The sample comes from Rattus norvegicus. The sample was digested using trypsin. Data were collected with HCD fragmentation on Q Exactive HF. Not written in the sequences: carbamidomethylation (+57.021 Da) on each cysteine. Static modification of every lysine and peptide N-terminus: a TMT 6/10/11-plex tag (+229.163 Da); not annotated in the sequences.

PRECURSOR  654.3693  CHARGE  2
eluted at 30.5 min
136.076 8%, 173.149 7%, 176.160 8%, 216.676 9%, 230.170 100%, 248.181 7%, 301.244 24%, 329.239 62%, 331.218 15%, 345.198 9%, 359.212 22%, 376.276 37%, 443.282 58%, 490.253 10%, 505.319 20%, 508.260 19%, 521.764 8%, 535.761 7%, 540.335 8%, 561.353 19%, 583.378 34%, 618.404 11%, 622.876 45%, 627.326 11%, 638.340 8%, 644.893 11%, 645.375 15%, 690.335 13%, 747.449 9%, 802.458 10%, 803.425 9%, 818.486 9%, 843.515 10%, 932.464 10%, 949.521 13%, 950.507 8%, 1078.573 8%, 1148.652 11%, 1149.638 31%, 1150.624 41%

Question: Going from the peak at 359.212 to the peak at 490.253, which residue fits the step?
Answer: It works out to 131.041, which fits methionine (M) (residue mass 131.040).

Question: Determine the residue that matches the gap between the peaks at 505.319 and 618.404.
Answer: Gap: 113.085 | Match: leucine or isoleucine (L/I) | Residue mass: 113.084

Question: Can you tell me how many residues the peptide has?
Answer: It contains 7 residues.

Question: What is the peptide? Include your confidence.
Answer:
- EMAELEK: firm

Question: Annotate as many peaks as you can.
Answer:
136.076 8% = n/a, 173.149 7% = n/a, 176.160 8% = n/a, 216.676 9% = n/a, 230.170 100% = tag ion, 248.181 7% = n/a, 301.244 24% = n/a, 329.239 62% = n/a, 331.218 15% = a1, 345.198 9% = n/a, 359.212 22% = b1, 376.276 37% = y1, 443.282 58% = n/a, 490.253 10% = b2, 505.319 20% = y2, 508.260 19% = n/a, 521.764 8% = n/a, 535.761 7% = n/a, 540.335 8% = n/a, 561.353 19% = n/a, 583.378 34% = n/a, 618.404 11% = y3, 622.876 45% = n/a, 627.326 11% = n/a, 638.340 8% = n/a, 644.893 11% = n/a, 645.375 15% = n/a, 690.335 13% = b4, 747.449 9% = y4, 802.458 10% = n/a, 803.425 9% = b5, 818.486 9% = y5, 843.515 10% = n/a, 932.464 10% = b6, 949.521 13% = y6, 950.507 8% = n/a, 1078.573 8% = n/a, 1148.652 11% = n/a, 1149.638 31% = n/a, 1150.624 41% = n/a

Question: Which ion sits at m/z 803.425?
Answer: m/z: 803.425 | Ion: b5 | Description: the first 5 residues (EMAEL), charge 1+

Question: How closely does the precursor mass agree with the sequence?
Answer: Compared with the calculated m/z (654.3677), the error amounts to +2.5 ppm.